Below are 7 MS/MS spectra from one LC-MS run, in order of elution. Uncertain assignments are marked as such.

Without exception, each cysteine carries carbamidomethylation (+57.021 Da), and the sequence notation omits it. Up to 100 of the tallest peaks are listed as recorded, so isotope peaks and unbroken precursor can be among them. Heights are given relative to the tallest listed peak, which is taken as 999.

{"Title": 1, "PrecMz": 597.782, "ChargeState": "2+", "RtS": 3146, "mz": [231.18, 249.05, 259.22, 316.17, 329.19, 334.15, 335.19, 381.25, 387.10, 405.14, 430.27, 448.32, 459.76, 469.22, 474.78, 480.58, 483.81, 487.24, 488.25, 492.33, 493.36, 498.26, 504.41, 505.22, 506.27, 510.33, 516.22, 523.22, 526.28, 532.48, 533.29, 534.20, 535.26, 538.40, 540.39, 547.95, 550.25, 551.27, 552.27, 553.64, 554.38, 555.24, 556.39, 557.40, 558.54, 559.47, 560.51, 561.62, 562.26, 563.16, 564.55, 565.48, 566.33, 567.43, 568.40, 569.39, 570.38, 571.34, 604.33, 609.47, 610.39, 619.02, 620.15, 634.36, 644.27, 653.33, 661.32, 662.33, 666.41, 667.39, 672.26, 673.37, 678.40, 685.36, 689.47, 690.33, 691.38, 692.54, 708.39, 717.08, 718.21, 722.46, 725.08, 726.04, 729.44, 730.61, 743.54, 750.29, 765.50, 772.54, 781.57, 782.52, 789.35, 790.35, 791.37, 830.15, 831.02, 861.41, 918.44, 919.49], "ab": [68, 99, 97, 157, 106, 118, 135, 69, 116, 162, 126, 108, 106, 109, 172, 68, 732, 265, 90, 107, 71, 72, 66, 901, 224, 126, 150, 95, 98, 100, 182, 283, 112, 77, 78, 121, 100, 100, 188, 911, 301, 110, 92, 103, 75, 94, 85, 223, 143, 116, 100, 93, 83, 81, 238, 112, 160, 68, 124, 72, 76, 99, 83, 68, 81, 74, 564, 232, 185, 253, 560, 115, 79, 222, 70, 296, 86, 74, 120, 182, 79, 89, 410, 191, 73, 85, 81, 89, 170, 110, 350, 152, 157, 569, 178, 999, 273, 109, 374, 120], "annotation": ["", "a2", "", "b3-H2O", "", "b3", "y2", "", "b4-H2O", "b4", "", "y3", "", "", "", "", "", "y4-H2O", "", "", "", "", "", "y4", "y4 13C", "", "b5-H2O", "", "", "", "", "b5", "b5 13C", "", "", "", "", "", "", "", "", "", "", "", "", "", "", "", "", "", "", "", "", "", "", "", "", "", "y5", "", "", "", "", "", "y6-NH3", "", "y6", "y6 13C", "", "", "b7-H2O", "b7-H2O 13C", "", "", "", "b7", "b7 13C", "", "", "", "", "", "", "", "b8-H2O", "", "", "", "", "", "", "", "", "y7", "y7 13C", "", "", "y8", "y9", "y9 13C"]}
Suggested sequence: [+42.0106]-SFGAEGVGLCR
Conf.: low, 60%

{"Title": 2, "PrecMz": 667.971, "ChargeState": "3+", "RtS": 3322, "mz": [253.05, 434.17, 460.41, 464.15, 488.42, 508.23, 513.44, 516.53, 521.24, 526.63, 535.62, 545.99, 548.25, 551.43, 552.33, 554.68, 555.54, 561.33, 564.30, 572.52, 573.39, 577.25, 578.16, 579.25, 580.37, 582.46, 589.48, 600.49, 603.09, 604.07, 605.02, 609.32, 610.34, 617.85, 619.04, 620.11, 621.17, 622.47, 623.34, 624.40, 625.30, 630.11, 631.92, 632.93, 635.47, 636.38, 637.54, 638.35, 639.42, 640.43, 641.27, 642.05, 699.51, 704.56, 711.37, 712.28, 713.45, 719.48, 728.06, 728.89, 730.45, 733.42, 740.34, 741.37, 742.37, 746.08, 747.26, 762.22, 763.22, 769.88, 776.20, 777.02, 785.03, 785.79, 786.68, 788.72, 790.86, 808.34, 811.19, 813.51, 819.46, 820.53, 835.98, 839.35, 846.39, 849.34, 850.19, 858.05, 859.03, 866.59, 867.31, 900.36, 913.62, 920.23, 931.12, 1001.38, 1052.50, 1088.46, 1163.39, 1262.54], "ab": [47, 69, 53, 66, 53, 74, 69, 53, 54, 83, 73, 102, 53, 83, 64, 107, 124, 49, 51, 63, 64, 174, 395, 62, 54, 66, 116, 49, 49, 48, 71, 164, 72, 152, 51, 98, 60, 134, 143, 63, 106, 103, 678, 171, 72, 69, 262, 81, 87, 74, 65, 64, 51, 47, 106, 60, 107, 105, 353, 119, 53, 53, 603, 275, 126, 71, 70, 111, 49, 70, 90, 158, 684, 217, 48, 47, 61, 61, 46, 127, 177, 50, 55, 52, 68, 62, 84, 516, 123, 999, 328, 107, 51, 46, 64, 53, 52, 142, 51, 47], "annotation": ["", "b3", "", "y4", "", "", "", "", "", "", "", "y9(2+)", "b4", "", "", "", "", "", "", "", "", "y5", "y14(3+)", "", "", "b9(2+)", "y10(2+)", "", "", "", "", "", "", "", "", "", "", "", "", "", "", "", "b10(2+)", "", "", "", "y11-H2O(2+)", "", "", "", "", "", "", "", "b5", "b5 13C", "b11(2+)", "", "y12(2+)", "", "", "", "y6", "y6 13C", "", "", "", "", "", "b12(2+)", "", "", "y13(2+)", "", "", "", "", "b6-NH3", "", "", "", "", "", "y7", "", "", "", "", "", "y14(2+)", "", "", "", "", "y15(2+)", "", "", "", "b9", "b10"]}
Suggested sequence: [+27.9949]-LEYNYNSHNVYIMADK
Conf.: moderate, 80%

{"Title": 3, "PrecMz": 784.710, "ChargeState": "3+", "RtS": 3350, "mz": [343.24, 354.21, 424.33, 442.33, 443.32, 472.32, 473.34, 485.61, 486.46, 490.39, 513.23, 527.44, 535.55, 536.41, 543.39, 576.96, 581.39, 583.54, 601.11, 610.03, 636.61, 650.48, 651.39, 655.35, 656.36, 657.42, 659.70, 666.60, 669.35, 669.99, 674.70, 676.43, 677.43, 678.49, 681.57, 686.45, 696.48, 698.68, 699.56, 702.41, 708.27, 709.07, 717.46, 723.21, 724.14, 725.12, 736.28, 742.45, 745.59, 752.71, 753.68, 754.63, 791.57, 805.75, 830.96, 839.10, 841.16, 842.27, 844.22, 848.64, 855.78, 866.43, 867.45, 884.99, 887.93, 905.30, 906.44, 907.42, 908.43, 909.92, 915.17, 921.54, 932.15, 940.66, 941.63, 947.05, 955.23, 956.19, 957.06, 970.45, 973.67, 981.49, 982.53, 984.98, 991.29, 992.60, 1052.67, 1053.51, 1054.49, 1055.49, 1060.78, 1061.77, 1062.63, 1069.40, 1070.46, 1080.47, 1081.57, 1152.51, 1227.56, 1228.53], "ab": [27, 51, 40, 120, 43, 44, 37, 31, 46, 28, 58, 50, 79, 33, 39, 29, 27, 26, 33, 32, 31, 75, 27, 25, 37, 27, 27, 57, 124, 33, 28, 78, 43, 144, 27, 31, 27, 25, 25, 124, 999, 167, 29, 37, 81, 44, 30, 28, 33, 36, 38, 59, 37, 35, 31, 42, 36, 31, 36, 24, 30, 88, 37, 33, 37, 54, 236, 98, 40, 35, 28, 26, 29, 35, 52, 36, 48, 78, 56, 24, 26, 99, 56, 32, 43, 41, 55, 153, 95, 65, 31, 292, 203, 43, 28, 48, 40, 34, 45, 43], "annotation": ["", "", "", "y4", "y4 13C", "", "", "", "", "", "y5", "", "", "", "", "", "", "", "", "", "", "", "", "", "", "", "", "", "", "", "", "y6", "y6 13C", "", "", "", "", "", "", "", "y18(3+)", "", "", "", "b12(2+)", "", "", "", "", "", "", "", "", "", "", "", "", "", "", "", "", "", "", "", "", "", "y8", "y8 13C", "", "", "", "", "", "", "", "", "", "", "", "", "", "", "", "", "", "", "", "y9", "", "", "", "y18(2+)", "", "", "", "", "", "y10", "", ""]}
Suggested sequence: MVPQKPMCVEVFN[+0.9840]DYAPLGR
Conf.: very high, 98%

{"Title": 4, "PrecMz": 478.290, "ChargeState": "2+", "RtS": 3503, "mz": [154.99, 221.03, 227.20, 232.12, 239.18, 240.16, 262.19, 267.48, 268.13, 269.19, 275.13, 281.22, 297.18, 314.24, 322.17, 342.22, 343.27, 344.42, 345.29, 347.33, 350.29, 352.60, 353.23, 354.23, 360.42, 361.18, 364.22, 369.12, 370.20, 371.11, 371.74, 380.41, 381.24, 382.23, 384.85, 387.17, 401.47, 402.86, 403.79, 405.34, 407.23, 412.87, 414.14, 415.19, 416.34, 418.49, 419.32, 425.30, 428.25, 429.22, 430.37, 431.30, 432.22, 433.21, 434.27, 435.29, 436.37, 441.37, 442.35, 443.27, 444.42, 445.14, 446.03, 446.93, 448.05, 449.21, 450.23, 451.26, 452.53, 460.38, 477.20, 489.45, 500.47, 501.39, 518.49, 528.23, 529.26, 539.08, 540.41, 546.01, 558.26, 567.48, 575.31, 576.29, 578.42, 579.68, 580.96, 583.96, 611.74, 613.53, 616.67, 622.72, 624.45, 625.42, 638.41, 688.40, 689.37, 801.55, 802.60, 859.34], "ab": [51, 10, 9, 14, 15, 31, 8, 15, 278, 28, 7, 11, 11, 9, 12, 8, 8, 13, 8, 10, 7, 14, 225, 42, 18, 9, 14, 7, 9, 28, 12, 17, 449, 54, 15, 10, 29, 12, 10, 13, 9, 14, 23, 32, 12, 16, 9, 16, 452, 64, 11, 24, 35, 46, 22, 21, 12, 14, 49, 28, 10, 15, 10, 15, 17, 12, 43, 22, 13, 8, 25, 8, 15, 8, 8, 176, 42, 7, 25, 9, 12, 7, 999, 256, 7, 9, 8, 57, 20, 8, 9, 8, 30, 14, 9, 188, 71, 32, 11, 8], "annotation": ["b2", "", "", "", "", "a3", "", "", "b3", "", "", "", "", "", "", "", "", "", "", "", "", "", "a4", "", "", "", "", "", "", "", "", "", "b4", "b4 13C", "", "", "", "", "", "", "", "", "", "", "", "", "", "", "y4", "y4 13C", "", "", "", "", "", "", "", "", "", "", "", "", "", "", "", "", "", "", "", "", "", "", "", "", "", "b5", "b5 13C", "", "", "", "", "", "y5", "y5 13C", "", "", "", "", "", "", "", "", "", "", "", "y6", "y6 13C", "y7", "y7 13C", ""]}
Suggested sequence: [+26.0157]-AGLIFPVGR
Conf.: high, 85%

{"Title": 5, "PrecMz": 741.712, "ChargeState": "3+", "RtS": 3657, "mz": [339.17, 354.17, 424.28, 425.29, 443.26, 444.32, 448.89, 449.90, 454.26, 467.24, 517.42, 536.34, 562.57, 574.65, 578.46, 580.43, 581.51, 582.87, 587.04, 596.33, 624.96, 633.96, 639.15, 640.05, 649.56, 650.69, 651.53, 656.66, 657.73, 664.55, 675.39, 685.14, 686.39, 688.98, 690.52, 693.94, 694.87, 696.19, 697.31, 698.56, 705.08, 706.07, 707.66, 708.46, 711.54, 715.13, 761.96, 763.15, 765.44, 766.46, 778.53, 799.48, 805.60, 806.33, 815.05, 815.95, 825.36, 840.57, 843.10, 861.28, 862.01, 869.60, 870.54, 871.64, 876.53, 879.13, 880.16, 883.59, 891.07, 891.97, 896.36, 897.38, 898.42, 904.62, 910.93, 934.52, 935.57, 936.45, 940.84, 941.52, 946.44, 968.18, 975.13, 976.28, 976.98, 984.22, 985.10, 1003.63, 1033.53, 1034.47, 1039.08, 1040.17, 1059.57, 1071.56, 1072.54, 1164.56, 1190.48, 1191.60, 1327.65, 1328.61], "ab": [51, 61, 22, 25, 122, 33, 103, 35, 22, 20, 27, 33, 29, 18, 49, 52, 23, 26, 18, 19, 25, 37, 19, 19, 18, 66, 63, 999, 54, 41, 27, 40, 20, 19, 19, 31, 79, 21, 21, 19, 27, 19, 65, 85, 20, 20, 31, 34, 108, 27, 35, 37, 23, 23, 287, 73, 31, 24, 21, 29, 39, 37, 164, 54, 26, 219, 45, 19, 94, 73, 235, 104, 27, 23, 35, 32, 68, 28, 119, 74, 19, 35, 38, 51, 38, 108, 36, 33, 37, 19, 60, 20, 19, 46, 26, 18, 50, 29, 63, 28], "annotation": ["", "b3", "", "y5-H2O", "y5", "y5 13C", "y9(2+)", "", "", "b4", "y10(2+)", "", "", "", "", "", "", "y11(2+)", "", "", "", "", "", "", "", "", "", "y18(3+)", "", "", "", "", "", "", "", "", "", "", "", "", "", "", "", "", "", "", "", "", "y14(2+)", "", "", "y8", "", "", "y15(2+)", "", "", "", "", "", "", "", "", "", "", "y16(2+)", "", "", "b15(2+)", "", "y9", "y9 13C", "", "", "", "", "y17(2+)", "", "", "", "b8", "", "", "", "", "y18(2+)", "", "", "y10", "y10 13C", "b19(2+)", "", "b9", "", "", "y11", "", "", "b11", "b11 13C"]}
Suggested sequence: [+27.9949]-IDPLQVDHLMHPNIEPGAAK
Conf.: high, 85%

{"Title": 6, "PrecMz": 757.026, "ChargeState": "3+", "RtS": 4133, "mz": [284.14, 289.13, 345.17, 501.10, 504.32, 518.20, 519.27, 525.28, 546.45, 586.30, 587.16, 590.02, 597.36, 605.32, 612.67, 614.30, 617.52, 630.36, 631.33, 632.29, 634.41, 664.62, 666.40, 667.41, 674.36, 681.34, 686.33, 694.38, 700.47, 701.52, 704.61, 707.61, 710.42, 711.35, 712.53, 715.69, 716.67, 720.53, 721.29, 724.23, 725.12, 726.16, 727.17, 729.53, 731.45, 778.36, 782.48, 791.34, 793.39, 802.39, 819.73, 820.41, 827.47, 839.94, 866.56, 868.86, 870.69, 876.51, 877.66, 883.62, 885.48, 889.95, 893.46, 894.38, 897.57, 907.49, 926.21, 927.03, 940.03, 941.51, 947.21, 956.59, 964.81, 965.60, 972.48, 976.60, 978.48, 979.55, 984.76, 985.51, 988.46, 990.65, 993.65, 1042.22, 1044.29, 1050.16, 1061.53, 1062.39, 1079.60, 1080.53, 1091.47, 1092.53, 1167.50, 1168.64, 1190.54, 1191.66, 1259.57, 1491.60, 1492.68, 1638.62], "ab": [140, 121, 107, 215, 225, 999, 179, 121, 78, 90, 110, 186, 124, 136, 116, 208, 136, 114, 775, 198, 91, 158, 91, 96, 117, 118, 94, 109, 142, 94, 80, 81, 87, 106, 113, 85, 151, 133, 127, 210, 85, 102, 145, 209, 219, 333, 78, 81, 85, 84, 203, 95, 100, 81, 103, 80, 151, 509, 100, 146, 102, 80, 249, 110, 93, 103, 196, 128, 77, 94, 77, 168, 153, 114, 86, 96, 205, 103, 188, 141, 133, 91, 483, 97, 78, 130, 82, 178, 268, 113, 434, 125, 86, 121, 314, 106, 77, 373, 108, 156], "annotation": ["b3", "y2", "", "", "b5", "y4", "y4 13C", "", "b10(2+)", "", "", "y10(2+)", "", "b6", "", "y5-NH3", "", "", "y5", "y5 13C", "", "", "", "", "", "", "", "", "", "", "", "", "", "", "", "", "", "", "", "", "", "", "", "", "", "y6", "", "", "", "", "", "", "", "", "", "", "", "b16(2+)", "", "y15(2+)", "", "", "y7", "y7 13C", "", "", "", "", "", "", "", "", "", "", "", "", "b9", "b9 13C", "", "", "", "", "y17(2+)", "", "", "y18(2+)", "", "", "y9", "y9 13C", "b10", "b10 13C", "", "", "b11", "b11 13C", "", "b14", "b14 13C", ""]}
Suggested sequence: GILGYTDEELVS[+27.9949]ADFINDNR
Conf.: high, 85%

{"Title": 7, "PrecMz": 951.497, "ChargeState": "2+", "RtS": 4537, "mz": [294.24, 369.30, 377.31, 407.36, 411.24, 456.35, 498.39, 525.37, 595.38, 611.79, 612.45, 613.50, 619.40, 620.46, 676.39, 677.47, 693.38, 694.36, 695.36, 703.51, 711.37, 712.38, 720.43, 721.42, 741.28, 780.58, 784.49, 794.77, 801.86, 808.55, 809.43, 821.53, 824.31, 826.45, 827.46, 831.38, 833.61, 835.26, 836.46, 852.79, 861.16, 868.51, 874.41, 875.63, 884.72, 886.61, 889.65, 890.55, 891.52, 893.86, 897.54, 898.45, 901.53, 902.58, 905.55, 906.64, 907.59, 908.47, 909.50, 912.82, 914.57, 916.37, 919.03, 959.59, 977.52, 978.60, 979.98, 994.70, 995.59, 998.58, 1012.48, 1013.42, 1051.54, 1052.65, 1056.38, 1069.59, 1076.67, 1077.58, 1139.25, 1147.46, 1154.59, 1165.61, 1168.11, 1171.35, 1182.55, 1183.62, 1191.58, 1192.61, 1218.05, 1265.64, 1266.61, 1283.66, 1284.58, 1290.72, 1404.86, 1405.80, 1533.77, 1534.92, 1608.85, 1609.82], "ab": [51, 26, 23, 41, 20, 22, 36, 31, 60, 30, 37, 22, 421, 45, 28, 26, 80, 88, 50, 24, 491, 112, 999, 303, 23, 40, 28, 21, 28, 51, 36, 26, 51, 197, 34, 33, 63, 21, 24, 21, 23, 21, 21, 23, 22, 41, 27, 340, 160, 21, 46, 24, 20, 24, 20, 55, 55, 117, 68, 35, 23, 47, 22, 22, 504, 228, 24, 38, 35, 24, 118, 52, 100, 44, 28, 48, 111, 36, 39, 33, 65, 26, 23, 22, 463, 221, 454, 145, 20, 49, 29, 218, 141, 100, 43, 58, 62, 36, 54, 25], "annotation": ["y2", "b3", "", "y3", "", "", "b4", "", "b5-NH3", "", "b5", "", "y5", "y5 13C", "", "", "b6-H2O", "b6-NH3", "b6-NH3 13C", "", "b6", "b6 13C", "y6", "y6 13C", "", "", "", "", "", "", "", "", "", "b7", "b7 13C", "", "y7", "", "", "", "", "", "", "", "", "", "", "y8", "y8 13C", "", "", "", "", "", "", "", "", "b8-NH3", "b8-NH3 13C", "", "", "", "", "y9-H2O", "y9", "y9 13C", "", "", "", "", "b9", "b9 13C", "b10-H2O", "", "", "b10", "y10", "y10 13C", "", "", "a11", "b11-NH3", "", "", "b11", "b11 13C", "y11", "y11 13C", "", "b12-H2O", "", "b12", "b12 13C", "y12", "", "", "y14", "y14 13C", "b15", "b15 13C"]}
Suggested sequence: [+42.0106]-VNIENVDVSGITPDIFK
Conf.: moderate, 70%

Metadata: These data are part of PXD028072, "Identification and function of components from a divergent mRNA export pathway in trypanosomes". The analysed material came from Trypanosoma cruzi Dm28c. Affinity-purified proteins were run into 4–12% NuPAGE gel, silver-stained, excised and digested in-gel with trypsin; peptides were analysed by nano LC-MS/MS on C18 with an Orbitrap (data-dependent CID). Sample conditions: strain: Dm28c; treatment: pull-down bait TcSub2. Protein cleavage by trypsin. Acquired on LTQ Orbitrap XL ETD. Fragment tolerance: 0.5 m/z.